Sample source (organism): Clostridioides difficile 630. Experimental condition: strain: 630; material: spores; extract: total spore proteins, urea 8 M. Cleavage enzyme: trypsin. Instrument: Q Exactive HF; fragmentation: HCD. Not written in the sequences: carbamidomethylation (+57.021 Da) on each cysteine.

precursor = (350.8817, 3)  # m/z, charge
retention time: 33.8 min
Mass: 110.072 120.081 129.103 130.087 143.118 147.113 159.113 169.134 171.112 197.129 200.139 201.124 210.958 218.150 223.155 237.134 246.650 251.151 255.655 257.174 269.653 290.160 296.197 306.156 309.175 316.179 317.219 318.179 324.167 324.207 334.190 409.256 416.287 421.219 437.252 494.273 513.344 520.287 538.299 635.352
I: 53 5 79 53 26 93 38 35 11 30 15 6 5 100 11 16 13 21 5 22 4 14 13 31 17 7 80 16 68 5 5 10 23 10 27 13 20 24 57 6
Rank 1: SVHITPVVAK
Confidence: high
Explained intensity: 92%
Cleavages seen: 7 of 9
Protein: tRNA/rRNA methyltransferase, TrmH family, group3 (CD630_00550, Q18CE0)
Location: 133-142
Observed mass: 1049.623 Da
Order not fixed by the main ion series: S1-H3
Identified fragments: 110.072 is imm H, 129.103 is y1-H2O, 130.087 is y1-NH3, 143.118 is internal VA-CO, 147.113 is y1, 159.113 is y3^2+, 169.134 is internal PV-CO, 171.112 is internal VA, 197.129 is internal PV, 200.139 is y2-H2O, 201.124 is y2-NH3, 218.150 is y2, 223.155 is internal HI-CO, 237.134 is internal VH, 251.151 is internal HI, 257.174 is y5^2+, 269.653 is b5^2+, 296.197 is internal PVV, 306.156 is b3-H2O, 309.175 is b6-H2O^2+, 317.219 is y3, 318.179 is b6^2+, 324.167 is b3, 409.256 is a4, 416.287 is y4, 437.252 is b4, 513.344 is y5, 520.287 is b5-H2O, 538.299 is b5, 635.352 is b6